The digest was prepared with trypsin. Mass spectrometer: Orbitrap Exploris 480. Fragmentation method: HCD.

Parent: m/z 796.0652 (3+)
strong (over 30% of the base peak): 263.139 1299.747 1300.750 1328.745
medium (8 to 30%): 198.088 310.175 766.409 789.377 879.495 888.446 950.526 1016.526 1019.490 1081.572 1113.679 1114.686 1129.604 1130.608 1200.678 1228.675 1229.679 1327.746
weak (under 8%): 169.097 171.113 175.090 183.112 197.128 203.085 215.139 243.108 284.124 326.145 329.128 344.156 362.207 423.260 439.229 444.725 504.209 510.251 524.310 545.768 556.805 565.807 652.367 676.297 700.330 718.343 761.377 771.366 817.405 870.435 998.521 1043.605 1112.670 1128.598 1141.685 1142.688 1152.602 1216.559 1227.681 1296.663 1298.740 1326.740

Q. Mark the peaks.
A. 310.18 is y2, 423.26 is y3, 524.31 is y4, 652.37 is y5, 766.41 is y6, 879.50 is y7, 950.53 is y8, 1081.57 is y9, 1152.60 is y10, 1296.66 is y12, 1016.53 is y19^2, 169.10 is b2, 676.30 is b7, 789.38 is b8, 888.45 is b9, 1019.49 is b10, 771.37 is b8-H2O, 870.44 is b9-H2O, 1216.56 is b13-H2O, 284.12 is internal PAD, 326.15 is internal NQT-H2O, 344.16 is internal NQT, 504.21 is internal PADGY

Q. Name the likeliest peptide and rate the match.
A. APADGYTLVMAGSAMAINQTLYK
Chance of being right: 99%

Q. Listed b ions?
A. b2, b7, b8, b9 and b10.

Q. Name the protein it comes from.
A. Extra-cytoplasmic Solute Receptor (bug, Q1LIR8), residues 92 to 114.